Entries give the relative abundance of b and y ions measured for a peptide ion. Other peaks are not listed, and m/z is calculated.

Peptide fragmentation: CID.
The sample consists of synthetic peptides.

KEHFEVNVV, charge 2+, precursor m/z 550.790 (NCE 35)
217.1547 | 1 y2
395.2037 | 2 b3
442.7167 | 13 b7++
492.2509 | 100 b8++
542.2722 | 11 b4
671.3148 | 3 b5
706.3770 | 1 y6
770.3832 | 6 b6
884.4261 | 5 b7
983.4945 | 2 b8

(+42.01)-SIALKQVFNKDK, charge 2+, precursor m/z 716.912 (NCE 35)
243.1339 | 34 b2
262.1397 | 20 y2
314.1711 | 100 b3
342.2080 | 3 b6++
375.7109 | 5 y6++
390.2347 | 12 y3
427.2551 | 25 b4
503.7876 | 16 y8++
504.2776 | 31 y4
522.2979 | 4 b9++
555.3501 | 4 b5
560.3297 | 21 y9++
586.3453 | 7 b10++
595.8482 | 34 y10++
643.8588 | 89 b11++
651.3461 | 55 y5
652.3903 | 74 y11++
683.4086 | 26 b6
750.4145 | 45 y6
782.4771 | 21 b7
878.4730 | 84 y7
929.5455 | 10 b8
1006.5680 | 79 y8
1043.5884 | 11 b9
1119.6521 | 32 y9
1171.6833 | 21 b10
1190.6892 | 14 y10
1286.7103 | 15 b11

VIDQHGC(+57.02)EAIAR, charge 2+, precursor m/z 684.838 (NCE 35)
213.1598 | 3 b2
246.1561 | 6 y2
328.1867 | 3 b3
359.2401 | 4 y3
430.2773 | 13 y4
456.2453 | 3 b4
457.2191 | 22 y8++
521.2484 | 10 y9++
559.3198 | 8 y5
562.2637 | 4 b10++
578.7618 | 64 y10++
593.3042 | 20 b5
635.3038 | 19 y11++
650.3256 | 5 b6
719.3505 | 15 y6
776.3719 | 100 y7
810.3563 | 3 b7
913.4308 | 51 y8
939.3989 | 7 b8
1010.4360 | 5 b9
1041.4894 | 5 y9
1123.5200 | 8 b10
1156.5164 | 14 y10
1194.5571 | 6 b11

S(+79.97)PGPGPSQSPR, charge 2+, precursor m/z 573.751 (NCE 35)
265.0584 | 3 b2
272.1717 | 4 y2
322.0799 | 4 b3
336.1772 | 2 y6++
359.2037 | 5 y3
364.6879 | 3 y7++
413.2143 | 100 y8++
441.7250 | 78 y9++
476.1541 | 1 b5
487.2623 | 3 y4
490.2514 | 4 y10++
671.3471 | 10 y6
728.3686 | 3 y7
788.2975 | 1 b8
825.4213 | 16 y8
875.3295 | 1 b9
882.4428 | 2 y9

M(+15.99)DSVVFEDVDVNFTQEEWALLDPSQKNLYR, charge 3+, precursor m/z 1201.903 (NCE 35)
449.1701 | 2 b4
503.2774 | 4 y8++
548.2385 | 4 b5
560.7909 | 1 y9++
617.3329 | 1 y10++
695.3069 | 3 b6
709.3936 | 1 y12++
802.4332 | 1 y13++
821.4628 | 1 y6
824.3495 | 2 b7
866.9545 | 1 y14++
931.4758 | 4 y15++
939.3764 | 4 b8
995.5051 | 3 y16++
1005.5476 | 28 y8
1038.4448 | 6 b9
1046.0289 | 8 y17++
1119.5631 | 10 y18++
1120.5746 | 7 y9
1153.4718 | 5 b10
1176.5846 | 42 y19++
1226.1188 | 18 y20++
1233.6586 | 3 y10
1252.5402 | 5 b11
1283.6322 | 42 y21++
1333.1665 | 21 y22++
1346.7427 | 3 y11
1366.5831 | 2 b12
1390.6799 | 40 y23++
1417.7798 | 3 y12
1455.2013 | 41 y24++
1513.6515 | 2 b13
1520.2001 | 3 b26++
1528.7355 | 100 y25++
1578.2697 | 55 y26++
1603.8591 | 2 y13
1627.8038 | 7 y27++
1671.3198 | 4 y28++
1715.2952 | 2 b29++

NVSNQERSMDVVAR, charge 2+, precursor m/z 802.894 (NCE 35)
246.1561 | 2 y2
345.2245 | 3 y3
414.7016 | 1 b7++
444.2929 | 89 y4
458.2176 | 1 b8++
467.2504 | 9 y8++
531.7717 | 1 y9++
543.2521 | 2 b5
559.3198 | 6 y5
581.2513 | 5 b10++
595.8010 | 2 y10++
630.7855 | 7 b11++
652.8224 | 3 y11++
672.2947 | 5 b6
680.3197 | 3 b12++
690.3604 | 5 y6
696.3384 | 8 y12++
715.8383 | 2 b13++
745.8726 | 6 y13++
777.3923 | 14 y7
828.3959 | 3 b7
915.4279 | 2 b8
933.4935 | 4 y8
1046.4684 | 4 b9
1062.5360 | 3 y9
1161.4954 | 100 b10
1260.5637 | 6 b11
1359.6321 | 6 b12
1430.6693 | 9 b13

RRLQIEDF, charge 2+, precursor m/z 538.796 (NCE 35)
277.6797 | 1 b4++
281.1132 | 1 y2
334.2217 | 1 b5++
398.7430 | 12 b6++
456.2565 | 100 b7++

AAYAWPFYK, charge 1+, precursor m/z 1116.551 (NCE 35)
377.1819 | 2 b4
457.2445 | 3 y3
554.2973 | 100 y4
563.2612 | 7 b5
660.3140 | 3 b6
740.3766 | 16 y5
807.3824 | 5 b7
811.4138 | 10 y6
970.4457 | 9 b8
974.4771 | 7 y7

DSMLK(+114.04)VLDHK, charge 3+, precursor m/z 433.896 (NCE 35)
142.5895 | 3 y2++
147.1128 | 5 y1
200.1030 | 3 y3++
203.0663 | 12 b2
284.1717 | 14 y2
306.1792 | 5 y5++
334.1067 | 13 b3
345.1680 | 7 b5++
394.7022 | 6 b6++
399.1987 | 27 y3
427.2481 | 80 y6++
447.1908 | 5 b4
451.2442 | 19 b7++
483.7902 | 30 y7++
508.7577 | 4 b8++
512.2827 | 23 y4
549.3104 | 100 y8++
577.2872 | 9 b9++
592.8264 | 34 y9++
611.3511 | 47 y5
689.3287 | 4 b5
788.3971 | 4 b6

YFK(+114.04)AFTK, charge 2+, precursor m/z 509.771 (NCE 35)
147.1128 | 1 y1
248.1605 | 8 y2
311.1390 | 17 b2
354.7056 | 4 y5++
395.2289 | 11 y3
428.2398 | 19 y6++
466.2660 | 35 y4
553.2769 | 24 b3
624.3140 | 6 b4
708.4039 | 100 y5
771.3824 | 9 b5
855.4723 | 12 y6
872.4301 | 10 b6

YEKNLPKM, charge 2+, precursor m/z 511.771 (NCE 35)
150.0583 | 4 y1
244.6487 | 1 y4++
268.1292 | 1 b4++
278.1533 | 14 y2
293.1132 | 37 b2
324.6712 | 1 b5++
365.7177 | 24 y6++
373.1976 | 4 b6++
375.2061 | 73 y3
421.2082 | 12 b3
430.2390 | 10 y7++
437.2451 | 100 b7++
488.2901 | 18 y4
535.2511 | 13 b4
602.3331 | 30 y5
648.3351 | 73 b5
730.4280 | 90 y6
745.3879 | 29 b6
859.4706 | 12 y7
873.4828 | 17 b7

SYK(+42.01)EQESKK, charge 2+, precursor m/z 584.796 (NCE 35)
251.1026 | 9 b2
275.2078 | 6 y2
362.2398 | 23 y3
404.1796 | 1 b6++
421.2082 | 48 b3
447.6956 | 2 b7++
459.7482 | 100 y7++
491.2824 | 20 y4
511.7431 | 2 b8++
541.2798 | 21 y8++
550.2507 | 13 b4
619.3409 | 32 y5
678.3093 | 7 b5
748.3835 | 97 y6
807.3519 | 14 b6
894.3840 | 10 b7
918.4891 | 80 y7
1022.4789 | 12 b8

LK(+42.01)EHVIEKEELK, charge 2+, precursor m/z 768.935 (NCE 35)
260.1969 | 21 y2
284.1969 | 18 b2
381.7291 | 2 b6++
388.2134 | 1 y6++
389.2395 | 9 y3
413.2395 | 25 b3
444.7555 | 2 y7++
446.2504 | 2 b7++
494.2897 | 2 y8++
510.2979 | 3 b8++
518.2820 | 14 y4
550.2984 | 34 b4
562.8192 | 19 y9++
574.8192 | 15 b9++
627.3405 | 24 y10++
639.3405 | 43 b10++
646.3770 | 48 y5
649.3668 | 92 b5
695.8824 | 93 b11++
712.3932 | 43 y11++
762.4509 | 56 b6
775.4196 | 15 y6
888.5037 | 100 y7
891.4935 | 75 b7
987.5721 | 45 y8
1019.5884 | 22 b8
1124.6310 | 86 y9
1148.6310 | 16 b9
1253.6736 | 62 y10
1277.6736 | 96 b10
1390.7577 | 29 b11

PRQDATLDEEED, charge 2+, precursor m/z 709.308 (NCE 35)
254.1611 | 2 b2
263.0874 | 4 y2
392.1300 | 5 y3
449.2249 | 15 b8++
497.2467 | 16 b4
513.7462 | 12 b9++
521.1725 | 5 y4
568.2838 | 26 b5
578.2675 | 33 b10++
636.1995 | 20 y5
642.7888 | 100 b11++
660.7811 | 24 y11++
669.3315 | 33 b6
749.2836 | 11 y6
782.4155 | 40 b7
850.3312 | 11 y7
897.4424 | 50 b8
921.3683 | 8 y8
1026.4851 | 26 b9
1155.5277 | 30 b10